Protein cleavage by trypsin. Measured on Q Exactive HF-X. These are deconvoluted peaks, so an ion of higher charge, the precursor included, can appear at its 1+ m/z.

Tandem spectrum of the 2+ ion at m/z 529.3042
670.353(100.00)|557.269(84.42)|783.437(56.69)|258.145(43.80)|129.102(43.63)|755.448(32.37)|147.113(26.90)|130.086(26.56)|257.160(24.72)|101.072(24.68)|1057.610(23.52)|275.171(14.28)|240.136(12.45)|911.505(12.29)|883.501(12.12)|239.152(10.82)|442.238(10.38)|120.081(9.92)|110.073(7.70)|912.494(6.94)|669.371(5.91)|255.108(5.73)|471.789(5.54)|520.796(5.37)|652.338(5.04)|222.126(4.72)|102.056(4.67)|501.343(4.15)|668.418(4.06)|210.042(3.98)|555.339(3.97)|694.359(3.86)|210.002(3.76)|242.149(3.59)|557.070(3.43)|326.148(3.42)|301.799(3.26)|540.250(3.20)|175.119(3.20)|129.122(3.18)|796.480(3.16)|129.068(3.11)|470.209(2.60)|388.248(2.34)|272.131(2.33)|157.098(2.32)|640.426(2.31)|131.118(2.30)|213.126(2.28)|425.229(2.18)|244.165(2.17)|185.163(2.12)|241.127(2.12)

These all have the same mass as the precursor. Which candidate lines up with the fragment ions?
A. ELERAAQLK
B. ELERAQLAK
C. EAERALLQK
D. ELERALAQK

Answer: C
The counts of b and y ions that match are 4 for A, 2 for B, 7 for C and 4 for D.

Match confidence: 0.95
Fragment ions: 670.353 (b6) | 557.269 (b5) | 783.437 (b7) | 258.145 (y2-NH3) | 129.102 (y1-H2O) | 755.448 (a7) | 147.113 (y1) | 130.086 (y1-NH3) | 257.160 (y2-H2O) | 101.072 (immonium Q) | 275.171 (y2) | 911.505 (b8) | 883.501 (a8) | 520.796 (precursor-NH3++) | 652.338 (b6-H2O) | 102.056 (a1) | 501.343 (y4) | 242.149 (internal LQ)